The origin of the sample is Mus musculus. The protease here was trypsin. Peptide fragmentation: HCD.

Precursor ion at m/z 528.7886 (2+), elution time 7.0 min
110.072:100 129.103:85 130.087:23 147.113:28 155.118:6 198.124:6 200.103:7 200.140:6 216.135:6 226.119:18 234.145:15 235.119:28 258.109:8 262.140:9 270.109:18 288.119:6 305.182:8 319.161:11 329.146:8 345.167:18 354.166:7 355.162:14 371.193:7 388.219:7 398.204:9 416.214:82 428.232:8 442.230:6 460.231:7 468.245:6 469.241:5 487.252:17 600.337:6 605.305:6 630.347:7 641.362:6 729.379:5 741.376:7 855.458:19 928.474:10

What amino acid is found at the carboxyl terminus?
Lysine, i.e. K.

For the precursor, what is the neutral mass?
1055.563 Da, the result of (m/z minus 1.00728) times 2.

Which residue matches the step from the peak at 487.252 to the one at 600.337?
The residue matching the gap of 113.085 is leucine or isoleucine (L/I), residue mass 113.084.

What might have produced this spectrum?
- KAQEIAPGDK [near certain]

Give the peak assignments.
- y1-H2O, 129.103
- y4, 416.214
- y1, 147.113
- y1-NH3, 130.087
- int(APG), 226.119
- int(PGD), 270.109
- y5, 487.252
- y3, 319.161
- y9, 928.474
- y2, 262.140
- y4-H2O, 398.204
- int(AQE), 329.146
- int(QEI), 371.193
- b6, 641.362
- y6, 600.337
- b2, 200.140
- int(AQEI), 442.230
- y5-H2O, 469.241
- y7, 729.379

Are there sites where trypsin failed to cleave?
The chain stayed uncut after K1, which makes 1.

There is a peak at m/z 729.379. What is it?
What appears at m/z 729.379 is y7, namely the last 7 residues (EIAPGDK), charge 1+.